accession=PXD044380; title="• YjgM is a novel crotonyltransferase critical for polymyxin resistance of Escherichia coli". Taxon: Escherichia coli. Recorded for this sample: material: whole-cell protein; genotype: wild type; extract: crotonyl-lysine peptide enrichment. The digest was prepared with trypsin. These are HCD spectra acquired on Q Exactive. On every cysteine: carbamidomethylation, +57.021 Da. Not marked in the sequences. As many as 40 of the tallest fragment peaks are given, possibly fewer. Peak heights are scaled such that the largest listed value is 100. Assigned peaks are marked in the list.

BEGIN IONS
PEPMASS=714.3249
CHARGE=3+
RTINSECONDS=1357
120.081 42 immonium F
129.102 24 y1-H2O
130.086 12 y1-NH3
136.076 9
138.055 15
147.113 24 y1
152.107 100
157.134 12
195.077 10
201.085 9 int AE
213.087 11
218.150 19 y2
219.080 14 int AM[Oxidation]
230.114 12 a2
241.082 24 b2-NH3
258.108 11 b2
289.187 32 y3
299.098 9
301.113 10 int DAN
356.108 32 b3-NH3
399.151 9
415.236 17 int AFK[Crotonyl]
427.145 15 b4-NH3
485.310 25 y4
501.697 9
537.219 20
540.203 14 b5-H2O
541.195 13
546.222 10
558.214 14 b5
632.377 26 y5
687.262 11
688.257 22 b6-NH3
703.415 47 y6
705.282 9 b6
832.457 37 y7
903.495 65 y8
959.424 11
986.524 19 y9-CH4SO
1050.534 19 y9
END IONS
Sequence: QEDANFSNNAM[Oxidation]AEAFK[Crotonyl]AAK
Match confidence: very strong, 99%
Theoretical neutral mass: 2139.9531 Da | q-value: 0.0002 | Source protein: Small ribosomal subunit protein bS1 (rpsA, P0AG69) | Residues: 537-555